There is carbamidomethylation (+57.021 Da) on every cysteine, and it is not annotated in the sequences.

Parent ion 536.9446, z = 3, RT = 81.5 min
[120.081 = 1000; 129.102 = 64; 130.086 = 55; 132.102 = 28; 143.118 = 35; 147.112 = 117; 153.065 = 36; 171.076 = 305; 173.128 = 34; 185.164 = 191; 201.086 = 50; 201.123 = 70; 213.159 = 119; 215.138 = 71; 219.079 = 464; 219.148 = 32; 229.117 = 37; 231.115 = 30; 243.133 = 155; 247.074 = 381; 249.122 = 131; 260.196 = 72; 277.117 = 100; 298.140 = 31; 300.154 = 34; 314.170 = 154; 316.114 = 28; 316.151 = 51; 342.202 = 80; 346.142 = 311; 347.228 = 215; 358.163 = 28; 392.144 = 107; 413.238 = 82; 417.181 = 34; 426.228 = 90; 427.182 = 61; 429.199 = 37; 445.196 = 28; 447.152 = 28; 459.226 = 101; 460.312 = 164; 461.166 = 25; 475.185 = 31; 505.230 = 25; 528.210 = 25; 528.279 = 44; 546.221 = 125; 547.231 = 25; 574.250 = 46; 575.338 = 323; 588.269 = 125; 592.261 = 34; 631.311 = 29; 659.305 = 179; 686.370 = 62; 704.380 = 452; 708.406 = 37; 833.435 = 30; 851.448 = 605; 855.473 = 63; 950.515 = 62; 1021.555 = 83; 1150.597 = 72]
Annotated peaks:
* 147.112 = y1 +K
* 260.196 = y2 +L
* 347.228 = y3 +S
* 460.312 = y4 +L
* 575.338 = y5 +D
* 704.380 = y6 +E
* 851.448 = y7 +F
* 426.228 = y7++
* 950.515 = y8 +V
* 1021.555 = y9 +A
* 1150.597 = y10 +E
* 247.074 = b2 +DM
* 346.142 = b3 +V
* 459.226 = b4 +I
* 588.269 = b5 +E
* 659.305 = b6 +A
* 129.102 = y1-H2O
* 130.086 = y1-NH3
* 686.370 = y6-H2O
* 833.435 = y7-H2O
* 219.079 = a2
* 631.311 = a6
* 173.128 = int LS-CO
* 185.164 = int VI-CO
* 201.086 = int EA
* 201.123 = int LS
* 213.159 = int VI
* 215.138 = int IE-CO
* 229.117 = int DL
* 231.115 = int MV
* 243.133 = int IE
* 249.122 = int FE-CO
* 277.117 = int FE
* 298.140 = int DLS-H2O
* 300.154 = int EAV
* 314.170 = int IEA
* 316.151 = int DLS
* 342.202 = int VIE
* 358.163 = int EDL
* 392.144 = int FED
* 413.238 = int VIEA
* 505.230 = int FEDL
* 120.081 = imm. F
Top hit: DMVIEAVFEDLSLK (99%)
Elemental formula: C72H117N15O24S | Calculated monoisotopic mass: 1607.8117 Da | Explained intensity: 86% | Species: Homo sapiens | Measured neutral mass: 1607.812 Da | Order not fixed by the main ion series: D1-M2

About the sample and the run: The sample was sourced from Homo sapiens. Experimental condition: strain: HCA2-hTert; material: primary fibroblasts; genotype: ATG5 knockout; treatment: heavy SILAC labeling (13C6 Arg, 13C6 Lys); time: 4 days of labeling; medium: SILAC MEM with 15% dialyzed FBS; setting: confluent quiescent culture; fraction: 3. The data were collected using HCD fragmentation.